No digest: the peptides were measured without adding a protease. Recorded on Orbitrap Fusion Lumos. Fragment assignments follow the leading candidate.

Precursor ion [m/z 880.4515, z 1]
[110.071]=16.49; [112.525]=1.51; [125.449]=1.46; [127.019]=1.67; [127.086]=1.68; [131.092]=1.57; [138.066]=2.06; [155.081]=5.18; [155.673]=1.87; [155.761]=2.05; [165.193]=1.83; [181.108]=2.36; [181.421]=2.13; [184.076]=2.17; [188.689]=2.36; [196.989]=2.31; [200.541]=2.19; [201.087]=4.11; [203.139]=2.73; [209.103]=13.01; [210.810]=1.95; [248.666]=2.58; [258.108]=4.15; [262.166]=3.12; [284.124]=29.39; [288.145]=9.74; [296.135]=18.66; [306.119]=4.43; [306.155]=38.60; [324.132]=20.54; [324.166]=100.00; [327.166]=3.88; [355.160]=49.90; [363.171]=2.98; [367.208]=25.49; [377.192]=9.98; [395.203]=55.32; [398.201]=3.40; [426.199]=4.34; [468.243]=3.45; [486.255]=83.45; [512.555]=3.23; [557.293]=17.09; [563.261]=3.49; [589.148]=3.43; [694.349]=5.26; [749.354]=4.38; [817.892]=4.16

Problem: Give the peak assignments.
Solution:
ion	m/z
H immonium	110.071
int PG-28	127.086
int PG	155.081
int HA-28	181.108
int EA	201.087
y2	203.139
int HA	209.103
int GEA	258.108
int PGE	284.124
int SHA	296.135
int HAP	306.155
b3	324.166
int APGE	355.160
a4	367.208
b4-18	377.192
b4	395.203
y5-18	468.243
y5	486.255
y6	557.293
y7	694.349
b8	749.354

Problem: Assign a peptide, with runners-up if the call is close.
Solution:
1. VSHAPGEAL (99%)

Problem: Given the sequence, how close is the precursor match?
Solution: The theoretical m/z is 880.4523, which gives an error of -0.9 ppm.

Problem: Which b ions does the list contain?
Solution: b3, b4 and b8.

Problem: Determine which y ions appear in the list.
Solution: y2, y5, y6 and y7.